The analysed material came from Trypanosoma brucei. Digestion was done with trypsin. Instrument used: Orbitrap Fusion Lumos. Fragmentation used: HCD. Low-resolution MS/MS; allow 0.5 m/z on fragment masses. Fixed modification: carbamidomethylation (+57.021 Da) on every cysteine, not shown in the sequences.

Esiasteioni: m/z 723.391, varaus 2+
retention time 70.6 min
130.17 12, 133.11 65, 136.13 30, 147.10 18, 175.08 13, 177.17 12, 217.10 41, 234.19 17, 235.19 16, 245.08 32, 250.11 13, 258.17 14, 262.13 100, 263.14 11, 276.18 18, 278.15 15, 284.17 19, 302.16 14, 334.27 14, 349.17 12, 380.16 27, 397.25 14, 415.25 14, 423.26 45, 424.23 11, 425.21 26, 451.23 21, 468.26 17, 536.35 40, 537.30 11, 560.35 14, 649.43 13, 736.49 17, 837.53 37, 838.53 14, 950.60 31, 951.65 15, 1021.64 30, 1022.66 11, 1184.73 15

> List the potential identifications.
FNYALTSILFEK
ID confidence: confident, 99%
Also possible: nothing close

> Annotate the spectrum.
y1: 147.10
y2: 276.18
y3: 423.26
y4: 536.35
y5: 649.43
y6: 736.49
y7: 837.53
y8: 950.60
y9: 1021.64
y10: 1184.73
b2: 262.13
b3: 425.21
y1-17: 130.17
y2-18: 258.17
b2-17: 245.08
a2: 234.19
a3: 397.25
a4: 468.26
imm Y: 136.13
y3 M+1: 424.23
y4 M+1: 537.30
y7 M+1: 838.53
y8 M+1: 951.65
y9 M+1: 1022.66

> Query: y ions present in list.
y1, y2, y3, y4, y5, y6, y7, y8, y9 and y10.

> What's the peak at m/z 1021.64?
Ion y9 is the peak at m/z 1021.64: the last 9 residues (ALTSILFEK), charge 1+.

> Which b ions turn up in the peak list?
b2 and b3.